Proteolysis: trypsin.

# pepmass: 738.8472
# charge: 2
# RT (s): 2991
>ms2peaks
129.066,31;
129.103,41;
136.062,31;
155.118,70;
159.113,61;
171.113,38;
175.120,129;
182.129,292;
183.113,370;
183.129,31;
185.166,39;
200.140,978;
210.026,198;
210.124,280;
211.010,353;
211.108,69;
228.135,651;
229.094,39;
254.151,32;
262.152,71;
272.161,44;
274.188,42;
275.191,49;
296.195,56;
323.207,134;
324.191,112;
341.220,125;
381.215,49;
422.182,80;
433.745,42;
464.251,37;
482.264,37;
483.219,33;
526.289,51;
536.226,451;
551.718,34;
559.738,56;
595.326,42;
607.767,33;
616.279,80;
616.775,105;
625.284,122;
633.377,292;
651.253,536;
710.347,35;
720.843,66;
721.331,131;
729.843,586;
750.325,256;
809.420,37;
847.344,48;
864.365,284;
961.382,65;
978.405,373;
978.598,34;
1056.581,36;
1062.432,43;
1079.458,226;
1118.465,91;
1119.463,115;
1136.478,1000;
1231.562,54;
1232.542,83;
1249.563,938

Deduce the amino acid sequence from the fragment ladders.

The neutral mass calculated from the precursor m/z 738.8472 and charge 2+ is 1475.680 Da.

y series, C-terminal residue first, counted from water plus a proton (19.018):
y1 175.120: +156.102 = R
y2 262.152: +87.032 = S
y3 422.182: +160.030 = C(+57.02)
y4 536.226: +114.044 = N
y5 651.253: +115.027 = D
y6 750.325: +99.072 = V
y7 864.365: +114.040 = N
y8 978.405: +114.040 = N
y9 1079.458: +101.053 = T
y10 1136.478: +57.020 = G
y11 1249.563: +113.085 = L/I
What remains between the final y ion and the whole peptide (MH+)? 227.12 = a gap that may be A + R, or L/I + N, or Q + V (this step gives no order)

b ladder, starting at 1.007 for a proton, read from the N-terminus:
b2 228.135: +227.128 = a gap that may be A + R, or L/I + N, or Q + V (this step gives no order)
b3 341.220: +113.085 = L/I

From these steps alone: (227.128 Da)LGTNNVDNC[+57.0215]SR. L = Leu or Ile.

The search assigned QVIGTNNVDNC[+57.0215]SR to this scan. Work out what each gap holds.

QV weighs 227.127, for the gap of 227.128.
Whole peptide: calculated 1475.679 Da, measured 1475.680.

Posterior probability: 99%
Peaks accounted for:
- int IG, 171.113
- y1+, 175.120
- a2+, 200.140
- b2-H2O+, 210.124
- b2-NH3+, 211.108
- b2+, 228.135
- int NN, 229.094
- int IGT-H2O, 254.151
- y2+, 262.152
- int IGT, 272.161
- b3-H2O+, 323.207
- b3-NH3+, 324.191
- b3+, 341.220
- b4-NH3+, 381.215
- y3+, 422.182
- b5-NH3+, 482.264
- y4+, 536.226
- y10-H2O++, 559.738
- b6-H2O+, 595.326
- y11-H2O++, 616.279
- y11-NH3++, 616.775
- y11++, 625.284
- y5+, 651.253
- b7-NH3+, 710.347
- precursor-H2O++, 729.843
- y6+, 750.325
- b8-NH3+, 809.420
- y7-NH3+, 847.344
- y7+, 864.365
- y8-NH3+, 961.382
- y8+, 978.405
- y9-NH3+, 1062.432
- y9+, 1079.458
- y10-H2O+, 1118.465
- y10-H2O+ 13C, 1119.463
- y10+, 1136.478
- y11-H2O+, 1231.562
- y11-NH3+, 1232.542
- y11+, 1249.563